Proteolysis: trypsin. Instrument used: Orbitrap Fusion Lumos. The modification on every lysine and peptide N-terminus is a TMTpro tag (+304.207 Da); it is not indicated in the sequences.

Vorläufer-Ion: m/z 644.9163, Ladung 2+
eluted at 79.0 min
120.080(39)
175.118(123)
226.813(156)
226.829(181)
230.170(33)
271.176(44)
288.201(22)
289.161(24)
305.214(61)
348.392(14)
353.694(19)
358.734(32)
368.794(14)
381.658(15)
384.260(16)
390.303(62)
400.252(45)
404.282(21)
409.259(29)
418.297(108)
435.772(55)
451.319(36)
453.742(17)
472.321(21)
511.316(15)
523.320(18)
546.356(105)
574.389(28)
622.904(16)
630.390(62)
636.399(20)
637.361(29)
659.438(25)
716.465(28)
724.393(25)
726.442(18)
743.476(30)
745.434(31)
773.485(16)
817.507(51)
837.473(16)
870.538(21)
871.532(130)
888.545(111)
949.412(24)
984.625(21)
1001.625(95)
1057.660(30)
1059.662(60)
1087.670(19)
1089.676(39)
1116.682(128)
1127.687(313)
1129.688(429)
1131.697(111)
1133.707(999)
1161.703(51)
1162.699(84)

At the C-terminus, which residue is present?
That is arginine (R).

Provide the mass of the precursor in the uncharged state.
1287.818 Da, where the mass equals 2 times (m/z − 1.00728).

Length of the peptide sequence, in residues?
It contains 9 residues.

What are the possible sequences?
LQLGTALLR
Assignment confidence: firm

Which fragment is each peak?
- 175.118: y1
- 271.176: y2-NH3
- 288.201: y2
- 305.214: cleaved tag
- 384.260: y3-NH3
- 390.303: a1
- 418.297: b1
- 472.321: y4
- 546.356: b2
- 630.390: y6
- 636.399: p-NH3++
- 659.438: b3
- 716.465: b4
- 726.442: y7-NH3
- 743.476: y7
- 817.507: b5
- 870.538: b6-H2O
- 871.532: y8
- 888.545: b6
- 1001.625: b7